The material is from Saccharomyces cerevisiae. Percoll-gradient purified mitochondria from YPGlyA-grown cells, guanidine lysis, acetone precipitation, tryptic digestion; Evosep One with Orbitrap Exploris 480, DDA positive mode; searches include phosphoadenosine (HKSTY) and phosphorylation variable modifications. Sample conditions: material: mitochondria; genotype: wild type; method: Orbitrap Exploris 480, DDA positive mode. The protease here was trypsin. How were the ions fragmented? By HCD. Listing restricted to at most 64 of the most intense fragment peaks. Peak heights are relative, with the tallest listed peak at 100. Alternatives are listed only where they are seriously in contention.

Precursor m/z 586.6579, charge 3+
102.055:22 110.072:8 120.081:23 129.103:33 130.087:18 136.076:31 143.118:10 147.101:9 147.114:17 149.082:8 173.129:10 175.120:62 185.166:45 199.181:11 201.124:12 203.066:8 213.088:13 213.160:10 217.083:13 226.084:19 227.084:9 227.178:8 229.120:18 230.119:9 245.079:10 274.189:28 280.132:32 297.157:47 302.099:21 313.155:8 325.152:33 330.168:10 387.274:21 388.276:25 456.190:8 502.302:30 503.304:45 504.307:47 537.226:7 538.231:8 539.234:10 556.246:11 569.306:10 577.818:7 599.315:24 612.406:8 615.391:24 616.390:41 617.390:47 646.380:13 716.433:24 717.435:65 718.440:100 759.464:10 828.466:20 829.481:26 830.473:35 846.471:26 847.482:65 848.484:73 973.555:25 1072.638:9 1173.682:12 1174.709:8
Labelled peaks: 102.055 [Imm-E] | 129.103 [y1-H2O] | 130.087 [y1-NH3] | 147.114 [y1] | 185.166 [a2] | 213.160 [b2] | 646.380 [y5] | 759.464 [y6] | 973.555 [y8] | 1072.638 [y9] | 1173.682 [y10]
Potential peptides:
1. VLDEGATVDVIEELKK (high, 90%)
Molecular formula: C77H132N18O28
Monoisotopic mass: 1756.9458 Da
Precursor error: +3.4 ppm
Bond coverage: 7 of 15
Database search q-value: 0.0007
Taxon: Saccharomyces cerevisiae
Order not shown by the fragments: V1-L2, D3-A6, D9-V10, E12-K15